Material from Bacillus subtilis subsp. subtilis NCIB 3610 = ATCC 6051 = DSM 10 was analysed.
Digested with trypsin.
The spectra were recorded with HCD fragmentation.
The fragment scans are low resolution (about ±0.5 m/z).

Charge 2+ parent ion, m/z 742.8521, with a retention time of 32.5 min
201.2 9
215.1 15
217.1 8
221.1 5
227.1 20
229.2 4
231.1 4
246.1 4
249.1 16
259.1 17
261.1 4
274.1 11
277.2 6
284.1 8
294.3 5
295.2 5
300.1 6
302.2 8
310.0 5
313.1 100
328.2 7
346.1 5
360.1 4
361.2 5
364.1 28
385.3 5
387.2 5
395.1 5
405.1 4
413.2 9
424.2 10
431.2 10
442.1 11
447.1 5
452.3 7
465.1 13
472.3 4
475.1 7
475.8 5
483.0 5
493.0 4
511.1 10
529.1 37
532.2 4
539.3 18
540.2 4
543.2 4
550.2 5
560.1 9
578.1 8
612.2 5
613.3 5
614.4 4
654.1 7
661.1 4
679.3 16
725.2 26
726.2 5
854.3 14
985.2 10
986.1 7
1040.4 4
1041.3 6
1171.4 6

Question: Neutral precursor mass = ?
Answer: 1483.690 Da = 2 × (m/z − 1.00728).

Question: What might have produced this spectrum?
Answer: IISGEMEADSGTFK
Confidence in the match: 99%

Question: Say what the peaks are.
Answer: [(294.3, "y2 +FK"), (395.1, "y3 +T"), (452.3, "y4 +G"), (539.3, "y5 +S"), (654.1, "y6 +D"), (725.2, "y7 +A"), (854.3, "y8 +E"), (985.2, "y9 +M"), (1171.4, "y11 +GE"), (227.1, "b2 +II"), (472.3, "a5"), (540.2, "y5 13C"), (726.2, "y7 13C"), (986.1, "y9 13C")]

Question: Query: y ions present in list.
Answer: y2, y3, y4, y5, y6, y7, y8, y9 and y11.

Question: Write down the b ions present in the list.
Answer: b2.

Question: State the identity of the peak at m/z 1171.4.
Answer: m/z 1171.4 is labelled y11, which refers to the last 11 residues (GEMEADSGTFK), charge 1+.

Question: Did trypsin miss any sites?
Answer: None.